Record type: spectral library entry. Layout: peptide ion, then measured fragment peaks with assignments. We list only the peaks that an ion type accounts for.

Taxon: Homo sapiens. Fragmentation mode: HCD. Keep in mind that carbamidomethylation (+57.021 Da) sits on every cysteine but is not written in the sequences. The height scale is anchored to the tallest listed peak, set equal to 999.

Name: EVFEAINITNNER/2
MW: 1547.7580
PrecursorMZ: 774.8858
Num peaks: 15
120.08 844 immonium F
175.12 150 y_1
201.12 596 a_2
211.11 113 b_2-18
229.12 156 b_2
277.12 577 internal-FE
348.16 687 internal-FEA
358.18 147 b_3-18
487.22 134 b_4-18
532.25 170 y_4
633.29 755 y_5
746.38 550 y_6
860.42 999 y_7
973.50 624 y_8
1044.54 222 y_9
Match confidence: 0.99

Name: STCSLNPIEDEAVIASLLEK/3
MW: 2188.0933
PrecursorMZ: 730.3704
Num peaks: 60
102.06 238 immonium E
129.10 209 y_1-18
130.09 77 y_1-17
133.04 159 immonium C(cam)
147.11 169 y_1
161.09 98 a_2
173.13 95 internal-SL-28
183.15 340 internal-PI-28
185.17 136 internal-VI-28
189.09 124 b_2
199.18 61 internal-LL-28
201.09 73 internal-EA
201.12 148 internal-SL
211.14 175 internal-PI
213.16 77 internal-VI
215.14 67 internal-IE-28
217.08 61 internal-ED-28
227.07 68 internal-ED-18
227.18 58 internal-LL
243.13 180 internal-IE
245.08 229 internal-ED
254.15 146 internal-IAS-18
258.15 108 y_2-18
272.16 107 internal-IAS
276.16 182 y_2
316.12 79 internal-DEA
325.19 64 internal-LNP
331.11 97 b_3-18
340.19 136 internal-PIE
349.12 63 b_3
356.11 54 internal-EDE-18
374.12 66 internal-EDE
385.24 104 internal-IASL
389.24 224 y_3
418.14 62 b_4-18
436.15 110 b_4
455.21 226 internal-PIED
475.20 142 internal-CSLN
502.32 141 y_4
521.24 60 a_5
531.22 153 b_5-18
549.23 120 b_5
584.26 222 internal-PIEDE
589.36 505 y_5
645.27 162 b_6-18
646.26 83 b_6-17
655.29 161 internal-PIEDEA
660.39 803 y_6
663.28 509 b_6
760.32 101 b_7
763.92 56 y_14(2+)
764.42 58 y_14(2+)+i
773.48 999 y_7
872.55 460 y_8
873.42 59 b_8
943.58 251 y_9
1117.48 64 b_10
1187.66 137 y_11
1298.69 66 y_12-18
1316.70 281 y_12
Match confidence: 0.99